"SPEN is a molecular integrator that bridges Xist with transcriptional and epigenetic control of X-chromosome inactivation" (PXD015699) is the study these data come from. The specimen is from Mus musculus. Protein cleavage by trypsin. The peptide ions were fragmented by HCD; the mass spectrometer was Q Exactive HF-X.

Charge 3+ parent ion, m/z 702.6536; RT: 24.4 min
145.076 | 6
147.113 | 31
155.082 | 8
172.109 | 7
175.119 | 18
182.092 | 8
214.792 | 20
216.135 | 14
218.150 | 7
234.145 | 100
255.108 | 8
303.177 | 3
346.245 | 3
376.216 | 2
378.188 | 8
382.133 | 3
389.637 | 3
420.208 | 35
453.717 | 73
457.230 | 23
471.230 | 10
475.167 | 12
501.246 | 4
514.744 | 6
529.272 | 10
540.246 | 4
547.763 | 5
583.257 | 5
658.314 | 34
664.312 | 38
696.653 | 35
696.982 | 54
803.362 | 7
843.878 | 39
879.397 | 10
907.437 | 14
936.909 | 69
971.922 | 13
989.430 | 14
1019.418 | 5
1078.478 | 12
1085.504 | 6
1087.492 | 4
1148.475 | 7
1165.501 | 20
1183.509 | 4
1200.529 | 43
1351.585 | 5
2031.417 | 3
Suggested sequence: DREKEPWSGDSRQDGESK
Certainty: 0.99
Mods: none
Theoretical neutral mass: 2104.9410 Da
Bond coverage: 11 of 17
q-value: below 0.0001
Organism: Mus musculus
Neutral mass: 2104.939 Da
Labelled peaks:
m/z 147.113: y1
m/z 216.135: y2-H2O
m/z 234.145: y2
m/z 255.108: b2-NH3
m/z 378.188: b6++
m/z 420.208: y4
m/z 453.717: y8++
m/z 471.230: b7++
m/z 514.744: b8++
m/z 529.272: b4
m/z 583.257: y11++
m/z 658.314: b5
m/z 664.312: y17+++
m/z 696.653: precursor-H2O+++
m/z 696.982: precursor-NH3+++
m/z 843.878: b14++
m/z 936.909: b16++
m/z 1078.478: y10
m/z 1085.504: b9
m/z 1148.475: y11-NH3
m/z 1165.501: y11
m/z 1183.509: b10-NH3
m/z 1200.529: b10
m/z 1351.585: y12